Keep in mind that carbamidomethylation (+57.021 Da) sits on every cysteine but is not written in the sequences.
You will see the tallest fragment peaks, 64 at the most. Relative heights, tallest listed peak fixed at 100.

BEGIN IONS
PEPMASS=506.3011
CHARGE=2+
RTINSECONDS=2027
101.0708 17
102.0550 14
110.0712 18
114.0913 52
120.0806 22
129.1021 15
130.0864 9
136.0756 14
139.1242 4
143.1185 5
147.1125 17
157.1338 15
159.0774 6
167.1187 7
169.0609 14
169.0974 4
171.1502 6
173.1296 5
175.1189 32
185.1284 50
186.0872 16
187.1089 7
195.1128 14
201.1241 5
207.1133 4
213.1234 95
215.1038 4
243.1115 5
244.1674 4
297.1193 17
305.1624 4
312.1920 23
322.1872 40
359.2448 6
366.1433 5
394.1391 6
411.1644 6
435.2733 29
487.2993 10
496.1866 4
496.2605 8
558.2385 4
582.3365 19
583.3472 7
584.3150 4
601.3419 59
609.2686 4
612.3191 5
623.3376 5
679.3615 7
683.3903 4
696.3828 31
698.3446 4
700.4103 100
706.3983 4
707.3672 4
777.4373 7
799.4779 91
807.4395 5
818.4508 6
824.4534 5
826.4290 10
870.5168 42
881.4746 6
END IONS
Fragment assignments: 175.12 = y1; 487.30 = y4; 601.34 = y5; 700.41 = y6; 799.48 = y7; 870.52 = y8; 213.12 = b2; 312.19 = b3; 584.32 = y5-NH3; 683.39 = y6-NH3; 195.11 = b2-H2O; 114.09 = a1; 185.13 = a2; 101.07 = imm. Q
Interpretation: (ac)-VAVVNQIAR - very high, 99%
Molecular formula: C44H78N14O13 | Theoretical neutral mass: 1010.5873 Da | Precursor mass error: +0.4 ppm | Share of listed intensity explained: 55% | Residues the ladder does not order: Q6-A8

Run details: The sample derives from Homo sapiens. Protease used: trypsin. The fragmentation method was HCD.